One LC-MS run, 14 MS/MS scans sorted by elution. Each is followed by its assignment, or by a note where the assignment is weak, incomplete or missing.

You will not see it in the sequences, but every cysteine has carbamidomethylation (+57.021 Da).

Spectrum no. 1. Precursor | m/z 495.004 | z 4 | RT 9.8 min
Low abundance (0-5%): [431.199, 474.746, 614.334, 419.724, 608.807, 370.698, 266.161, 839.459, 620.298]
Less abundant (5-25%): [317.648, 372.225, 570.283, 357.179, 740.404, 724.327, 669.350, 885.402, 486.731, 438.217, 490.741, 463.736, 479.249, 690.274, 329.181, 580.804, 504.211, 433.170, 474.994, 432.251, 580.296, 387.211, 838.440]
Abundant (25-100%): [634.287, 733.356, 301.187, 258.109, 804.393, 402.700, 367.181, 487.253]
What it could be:
1. RMVINM[Oxidation]GPSHPATHGTVR: 90%
Elemental formula: C82H137N29O24S2
Cleavages seen: 6 of 17
Observed mass: 1975.987 Da
Matched peaks:
| m/z | ion |
|---|---|
| 387.211 | b_3 |
| 419.724 | y_8²⁺ |
| 432.251 | y_4 |
| 479.249 | y_9-H2O²⁺ |
| 490.741 | precursor-NH3⁴⁺ |
| 580.296 | y_11²⁺ |
| 608.807 | y_12²⁺ |
| 614.334 | b_5 |
| 838.440 | y_8 |

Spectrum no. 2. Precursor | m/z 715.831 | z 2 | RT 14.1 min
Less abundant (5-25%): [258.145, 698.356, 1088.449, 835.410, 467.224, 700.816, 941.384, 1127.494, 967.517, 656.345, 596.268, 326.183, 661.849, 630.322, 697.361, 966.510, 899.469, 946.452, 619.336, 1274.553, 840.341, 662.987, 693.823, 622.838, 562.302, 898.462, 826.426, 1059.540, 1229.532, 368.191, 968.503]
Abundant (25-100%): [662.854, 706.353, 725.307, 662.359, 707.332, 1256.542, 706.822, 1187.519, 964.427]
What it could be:
1. SRVFTDEEYER: 99%
Elemental formula: C61H91N17O23
Cleavages seen: 9 of 10
Observed mass: 1429.647 Da
Matched peaks:
| m/z | ion |
|---|---|
| 326.183 | b_3-NH3 |
| 467.224 | y_3 |
| 596.268 | y_4 |
| 706.353 | b_6 |
| 706.822 | precursor-H2O²⁺ |
| 725.307 | y_5 |
| 840.341 | y_6 |
| 941.384 | y_7 |
| 964.427 | b_8 |
| 1088.449 | y_8 |
| 1127.494 | b_9 |
| 1187.519 | y_9 |
| 1256.542 | b_10 |

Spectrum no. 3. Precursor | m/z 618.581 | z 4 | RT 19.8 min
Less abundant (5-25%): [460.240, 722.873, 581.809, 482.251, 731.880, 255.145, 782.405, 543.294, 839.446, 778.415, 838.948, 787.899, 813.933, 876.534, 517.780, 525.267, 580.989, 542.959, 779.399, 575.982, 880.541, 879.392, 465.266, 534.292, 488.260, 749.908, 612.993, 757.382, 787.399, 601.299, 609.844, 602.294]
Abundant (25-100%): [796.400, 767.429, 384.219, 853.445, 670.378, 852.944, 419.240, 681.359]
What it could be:
1. DRVNRPAPQQAQTELPPLPESK: 90%
Elemental formula: C106H175N33O35
Cleavages seen: 8 of 21
Observed mass: 2470.295 Da
Matched peaks:
| m/z | ion |
|---|---|
| 384.219 | y_7²⁺ |
| 460.240 | y_4 |
| 488.260 | b_13³⁺ |
| 517.780 | b_9²⁺ |
| 534.292 | internal PPLPE |
| 581.809 | b_10²⁺ |
| 670.378 | y_6 |
| 681.359 | b_12²⁺ |
| 722.873 | b_13-H2O²⁺ |
| 731.880 | b_13²⁺ |
| 767.429 | y_7 |
| 787.399 | b_14-H2O²⁺ |
| 787.899 | b_14-H2O²⁺+i |
| 796.400 | b_14²⁺ |
| 852.944 | b_15²⁺ |
| 853.445 | b_15²⁺+i |

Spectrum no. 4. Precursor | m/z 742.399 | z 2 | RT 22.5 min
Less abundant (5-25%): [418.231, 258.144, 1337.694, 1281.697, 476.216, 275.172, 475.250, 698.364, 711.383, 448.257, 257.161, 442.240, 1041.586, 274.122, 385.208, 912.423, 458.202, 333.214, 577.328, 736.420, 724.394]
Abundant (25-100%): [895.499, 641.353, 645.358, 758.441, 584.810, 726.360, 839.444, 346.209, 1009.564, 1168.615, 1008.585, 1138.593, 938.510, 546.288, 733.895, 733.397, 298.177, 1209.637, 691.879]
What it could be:
1. TTLCLHIVAEAQK: 99%
Elemental formula: C64H110N18O20S
Cleavages seen: 12 of 12
Observed mass: 1482.783 Da
Matched peaks:
| m/z | ion |
|---|---|
| 257.161 | y_2-H2O |
| 258.144 | y_2-NH3 |
| 274.122 | internal LC |
| 275.172 | y_2 |
| 298.177 | b_3-H2O |
| 346.209 | y_3 |
| 448.257 | y_8²⁺ |
| 458.202 | b_4-H2O |
| 475.250 | y_4 |
| 476.216 | b_4 |
| 546.288 | y_5 |
| 584.810 | y_10²⁺ |
| 641.353 | y_11²⁺ |
| 645.358 | y_6 |
| 691.879 | y_12²⁺ |
| 698.364 | a_6 |
| 726.360 | b_6 |
| 733.397 | precursor-H2O²⁺ |
| 733.895 | precursor-H2O²⁺+i |
| 758.441 | y_7 |
| 839.444 | b_7 |
| 895.499 | y_8 |
| 938.510 | b_8 |
| 1008.585 | y_9 |
| 1138.593 | b_10 |
| 1168.615 | y_10 |
| 1209.637 | b_11 |
| 1281.697 | y_11 |
| 1337.694 | b_12 |

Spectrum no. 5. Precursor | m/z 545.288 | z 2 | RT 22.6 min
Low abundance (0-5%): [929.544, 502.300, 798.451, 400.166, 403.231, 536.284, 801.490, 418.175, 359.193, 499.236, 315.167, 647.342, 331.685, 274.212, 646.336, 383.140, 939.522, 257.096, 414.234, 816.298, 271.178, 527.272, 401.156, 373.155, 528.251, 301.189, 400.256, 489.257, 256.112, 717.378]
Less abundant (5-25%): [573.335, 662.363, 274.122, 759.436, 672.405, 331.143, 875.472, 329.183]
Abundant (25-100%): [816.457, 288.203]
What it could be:
1. CIGSVAVDLR: 99%
Elemental formula: C45H80N14O15S
Cleavages seen: 8 of 9
Observed mass: 1088.561 Da
Matched peaks:
| m/z | ion |
|---|---|
| 256.112 | b_2-H2O |
| 271.178 | y_2-NH3 |
| 274.122 | b_2 |
| 288.203 | y_2 |
| 315.167 | internal GSVA |
| 331.143 | b_3 |
| 400.166 | b_4-H2O |
| 403.231 | y_3 |
| 418.175 | b_4 |
| 499.236 | b_5-H2O |
| 502.300 | y_4 |
| 536.284 | precursor-H2O²⁺ |
| 573.335 | y_5 |
| 672.405 | y_6 |
| 759.436 | y_7 |
| 798.451 | y_8-H2O |
| 816.457 | y_8 |
| 929.544 | y_9 |

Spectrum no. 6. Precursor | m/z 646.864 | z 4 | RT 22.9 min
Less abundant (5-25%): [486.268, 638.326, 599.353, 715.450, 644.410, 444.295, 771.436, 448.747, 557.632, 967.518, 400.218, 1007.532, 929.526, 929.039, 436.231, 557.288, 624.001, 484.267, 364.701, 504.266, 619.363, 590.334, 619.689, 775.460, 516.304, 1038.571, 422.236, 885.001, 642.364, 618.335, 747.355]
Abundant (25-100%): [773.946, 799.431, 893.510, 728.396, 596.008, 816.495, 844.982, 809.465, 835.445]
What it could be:
1. RTLDLEAPAAPGRPSHVTASIGLVR: 99%
Elemental formula: C112H190N36O34
Cleavages seen: 12 of 24
Observed mass: 2583.427 Da
Matched peaks:
| m/z | ion |
|---|---|
| 364.701 | b_6²⁺ |
| 400.218 | b_7²⁺ |
| 444.295 | y_4 |
| 448.747 | b_8²⁺ |
| 484.267 | b_9²⁺ |
| 486.268 | b_4 |
| 516.304 | y_15³⁺ |
| 596.008 | y_18³⁺ |
| 599.353 | b_5 |
| 619.689 | y_19³⁺ |
| 624.001 | b_18³⁺ |
| 642.364 | precursor-H2O⁴⁺ |
| 644.410 | y_6 |
| 715.450 | y_7 |
| 728.396 | b_6 |
| 771.436 | a_7 |
| 773.946 | y_15²⁺ |
| 799.431 | b_7 |
| 809.465 | y_16²⁺ |
| 816.495 | y_8 |
| 835.445 | b_16²⁺ |
| 844.982 | y_17²⁺ |
| 885.001 | y_18-NH3²⁺ |
| 893.510 | y_18²⁺ |
| 929.039 | y_19²⁺ |
| 967.518 | b_9 |
| 1038.571 | b_10 |

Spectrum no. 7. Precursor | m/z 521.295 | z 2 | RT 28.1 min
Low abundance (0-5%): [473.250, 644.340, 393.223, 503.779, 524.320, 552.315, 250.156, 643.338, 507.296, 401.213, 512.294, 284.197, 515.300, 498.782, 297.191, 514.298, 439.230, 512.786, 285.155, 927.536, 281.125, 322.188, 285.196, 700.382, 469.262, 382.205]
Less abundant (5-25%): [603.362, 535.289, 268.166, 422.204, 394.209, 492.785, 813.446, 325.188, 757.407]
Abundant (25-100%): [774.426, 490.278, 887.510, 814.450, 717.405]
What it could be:
1. GPLGNLPAFR: 99%
Elemental formula: C48H76N14O12
Cleavages seen: 8 of 9
Observed mass: 1040.575 Da
Matched peaks:
| m/z | ion |
|---|---|
| 250.156 | b_3-H2O |
| 268.166 | b_3 |
| 285.155 | internal LGN |
| 297.191 | a_4 |
| 322.188 | y_2 |
| 325.188 | b_4 |
| 393.223 | y_3 |
| 422.204 | b_5-NH3 |
| 439.230 | b_5 |
| 473.250 | y_4-NH3 |
| 490.278 | y_4 |
| 492.785 | y_9²⁺ |
| 512.294 | precursor-H2O²⁺ |
| 512.786 | precursor-NH3²⁺ |
| 524.320 | a_6 |
| 535.289 | b_6-NH3 |
| 552.315 | b_6 |
| 603.362 | y_5 |
| 700.382 | y_6-NH3 |
| 717.405 | y_6 |
| 757.407 | y_7-NH3 |
| 774.426 | y_7 |
| 887.510 | y_8 |
Another precursor seems to contribute: LIGLEIPER [z=2] - b_3 284.197, y_3 401.213, y_4 514.298, y_5 643.338, y_7 813.446

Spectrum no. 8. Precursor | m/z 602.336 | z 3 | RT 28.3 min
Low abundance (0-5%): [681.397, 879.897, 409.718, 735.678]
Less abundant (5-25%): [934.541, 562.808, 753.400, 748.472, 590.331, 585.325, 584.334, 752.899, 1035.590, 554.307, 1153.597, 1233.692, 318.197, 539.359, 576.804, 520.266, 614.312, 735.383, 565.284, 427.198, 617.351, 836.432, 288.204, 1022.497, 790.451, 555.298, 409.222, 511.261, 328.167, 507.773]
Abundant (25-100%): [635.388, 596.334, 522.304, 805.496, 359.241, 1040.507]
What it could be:
1. QPFAKPTTEGILYAIR: 99%
Elemental formula: C84H133N21O23
Cleavages seen: 11 of 15
Observed mass: 1803.986 Da
Matched peaks:
| m/z | ion |
|---|---|
| 288.204 | y_2 |
| 318.197 | y_5²⁺ |
| 359.241 | y_3 |
| 427.198 | b_4-NH3 |
| 520.266 | b_10-H2O²⁺ |
| 522.304 | y_4 |
| 554.307 | b_5-H2O |
| 555.298 | b_5-NH3 |
| 576.804 | b_11-H2O²⁺ |
| 596.334 | precursor-H2O³⁺ |
| 617.351 | y_11²⁺ |
| 635.388 | y_5 |
| 681.397 | y_12²⁺ |
| 748.472 | y_6 |
| 753.400 | b_7-NH3 |
| 790.451 | y_14²⁺ |
| 805.496 | y_7 |
| 934.541 | y_8 |
| 1035.590 | y_9 |
| 1040.507 | b_10-NH3 |
| 1153.597 | b_11-NH3 |
| 1233.692 | y_11 |

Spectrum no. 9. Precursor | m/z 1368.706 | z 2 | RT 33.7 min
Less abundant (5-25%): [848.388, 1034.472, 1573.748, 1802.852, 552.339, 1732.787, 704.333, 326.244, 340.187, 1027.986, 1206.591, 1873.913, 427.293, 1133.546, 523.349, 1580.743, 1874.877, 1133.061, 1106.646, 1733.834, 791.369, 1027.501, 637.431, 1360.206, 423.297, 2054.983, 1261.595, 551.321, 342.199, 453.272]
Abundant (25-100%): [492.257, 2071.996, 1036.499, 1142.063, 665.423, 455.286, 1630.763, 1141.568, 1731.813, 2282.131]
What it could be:
1. LVLEPIPTAATGPGGTQVWGSPDPGYR: 99%
Elemental formula: C124H190N32O38
Cleavages seen: 15 of 26
Observed mass: 2735.397 Da
Matched peaks:
| m/z | ion |
|---|---|
| 326.244 | b_3 |
| 340.187 | internal LEP |
| 427.293 | a_4 |
| 453.272 | internal LEPI |
| 455.286 | b_4 |
| 492.257 | y_4 |
| 551.321 | internal PIPTAA |
| 552.339 | b_5 |
| 637.431 | a_6 |
| 665.423 | b_6 |
| 704.333 | y_6 |
| 791.369 | y_7 |
| 848.388 | y_8 |
| 1027.501 | y_21-H2O²⁺ |
| 1027.986 | y_21-NH3²⁺ |
| 1034.472 | y_9 |
| 1036.499 | y_21²⁺ |
| 1106.646 | b_11 |
| 1133.061 | y_23-NH3²⁺ |
| 1133.546 | y_10 |
| 1141.568 | y_23²⁺ |
| 1142.063 | y_23²⁺+i |
| 1261.595 | y_11 |
| 1360.206 | precursor-NH3²⁺ |
| 1573.748 | y_15 |
| 1630.763 | y_16 |
| 1731.813 | y_17 |
| 1802.852 | y_18 |
| 2054.983 | y_21-NH3 |
| 2071.996 | y_21 |
| 2282.131 | y_23 |

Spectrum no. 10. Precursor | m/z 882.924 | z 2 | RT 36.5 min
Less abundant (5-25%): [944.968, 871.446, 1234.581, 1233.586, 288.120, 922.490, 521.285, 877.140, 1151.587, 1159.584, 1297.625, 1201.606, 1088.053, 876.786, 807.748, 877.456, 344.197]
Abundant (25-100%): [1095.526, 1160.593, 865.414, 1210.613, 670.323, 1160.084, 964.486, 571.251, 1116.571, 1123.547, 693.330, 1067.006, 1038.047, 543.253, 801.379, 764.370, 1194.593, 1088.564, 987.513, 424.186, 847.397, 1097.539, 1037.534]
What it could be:
1. [Gln->pyro-Glu]-QNTPFVMVTAGDAFQR: 99%
Elemental formula: C78H117N21O24S
Cleavages seen: 8 of 15
Observed mass: 1763.833 Da
Matched peaks:
| m/z | ion |
|---|---|
| 344.197 | internal PFV |
| 424.186 | b_4 |
| 521.285 | y_4 |
| 543.253 | a_5 |
| 571.251 | b_5 |
| 670.323 | b_6 |
| 693.330 | y_6 |
| 764.370 | y_7 |
| 847.397 | y_8-H2O |
| 865.414 | y_8 |
| 964.486 | y_9 |
| 1095.526 | y_10 |
| 1194.593 | y_11 |

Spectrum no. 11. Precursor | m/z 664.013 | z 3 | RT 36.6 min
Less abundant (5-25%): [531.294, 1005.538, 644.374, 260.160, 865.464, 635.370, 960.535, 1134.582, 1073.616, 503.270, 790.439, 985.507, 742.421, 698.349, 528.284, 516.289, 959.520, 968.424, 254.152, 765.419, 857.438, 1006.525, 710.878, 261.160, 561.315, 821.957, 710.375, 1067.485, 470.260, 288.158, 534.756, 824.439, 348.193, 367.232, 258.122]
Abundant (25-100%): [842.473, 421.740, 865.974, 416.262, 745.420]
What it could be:
1. SLSPTLAWEYPTLDGLAR: 90%
Elemental formula: C91H140N22O28
Cleavages seen: 8 of 17
Observed mass: 1989.017 Da
Matched peaks:
| m/z | ion |
|---|---|
| 258.122 | internal AW |
| 260.160 | a_3 |
| 288.158 | b_3 |
| 416.262 | y_4 |
| 421.740 | y_8²⁺ |
| 503.270 | y_9²⁺ |
| 531.294 | y_5 |
| 644.374 | y_6 |
| 698.349 | internal PTLAWE |
| 745.420 | y_7 |
| 842.473 | y_8 |
| 985.507 | b_9 |
| 1005.538 | y_9 |
| 1134.582 | y_10 |

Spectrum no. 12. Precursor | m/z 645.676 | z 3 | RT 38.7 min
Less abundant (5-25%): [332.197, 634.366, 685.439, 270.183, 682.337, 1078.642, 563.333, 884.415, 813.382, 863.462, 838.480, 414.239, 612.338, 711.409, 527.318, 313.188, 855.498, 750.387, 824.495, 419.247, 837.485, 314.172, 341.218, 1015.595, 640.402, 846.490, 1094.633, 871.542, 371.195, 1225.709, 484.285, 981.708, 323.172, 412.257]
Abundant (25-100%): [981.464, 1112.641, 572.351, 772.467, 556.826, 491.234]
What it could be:
1. TALQLLNTVPAMSWYAR: 99%
Elemental formula: C88H139N23O24S
Cleavages seen: 8 of 16
Observed mass: 1934.006 Da
Matched peaks:
| m/z | ion |
|---|---|
| 313.188 | internal ALQ |
| 414.239 | b_4 |
| 491.234 | y_8²⁺ |
| 527.318 | b_5 |
| 640.402 | b_6 |
| 682.337 | y_5 |
| 813.382 | y_6 |
| 837.485 | b_8-H2O |
| 838.480 | b_8-NH3 |
| 855.498 | b_8 |
| 884.415 | y_7 |
| 981.464 | y_8 |
Another precursor seems to contribute: GLVAAAEVLPGSVSLGNLIR [z=3] - b_3 270.183, b_4 341.218, b_5 412.257, y_5 572.351, b_7 612.338, y_6 685.439, b_8 711.409, y_7 772.467, b_9 824.495, y_8 871.542, y_10 1015.595, y_11 1112.641

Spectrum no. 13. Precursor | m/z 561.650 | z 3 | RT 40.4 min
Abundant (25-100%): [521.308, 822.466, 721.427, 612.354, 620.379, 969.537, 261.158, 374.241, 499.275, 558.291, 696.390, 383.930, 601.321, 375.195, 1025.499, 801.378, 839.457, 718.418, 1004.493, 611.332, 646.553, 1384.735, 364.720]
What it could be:
1. LLTGESLFTTVFLNK: 99%
Elemental formula: C79H127N17O23
Cleavages seen: 8 of 14
Observed mass: 1681.928 Da
Matched peaks:
| m/z | ion |
|---|---|
| 261.158 | y_2 |
| 374.241 | y_3 |
| 521.308 | y_4 |
| 601.321 | b_6 |
| 620.379 | y_5 |
| 696.390 | b_7-H2O |
| 721.427 | y_6 |
| 822.466 | y_7 |
| 969.537 | y_8 |

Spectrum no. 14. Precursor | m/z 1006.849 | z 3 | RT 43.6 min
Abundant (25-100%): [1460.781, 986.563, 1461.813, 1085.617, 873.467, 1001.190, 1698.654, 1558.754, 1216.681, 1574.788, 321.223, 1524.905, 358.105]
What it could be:
1. ISNALVSDKGEGCINPFMVLNELEAGLK: 60%
2. something unlisted: 40%
Observed mass: 3017.525 Da
Matched peaks:
| m/z | ion |
|---|---|
| 873.467 | y_8 |
| 1085.617 | y_10 |
| 1460.781 | y_13 |
| 1558.754 | b_15 |

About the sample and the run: The sample was obtained from Myxococcus xanthus DK 1622. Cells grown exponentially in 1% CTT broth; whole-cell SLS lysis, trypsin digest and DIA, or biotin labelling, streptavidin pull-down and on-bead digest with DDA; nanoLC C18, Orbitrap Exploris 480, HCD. The peptides come from proteins digested with trypsin. Peptides were fragmented with HCD and the spectra were recorded on Orbitrap Exploris 480.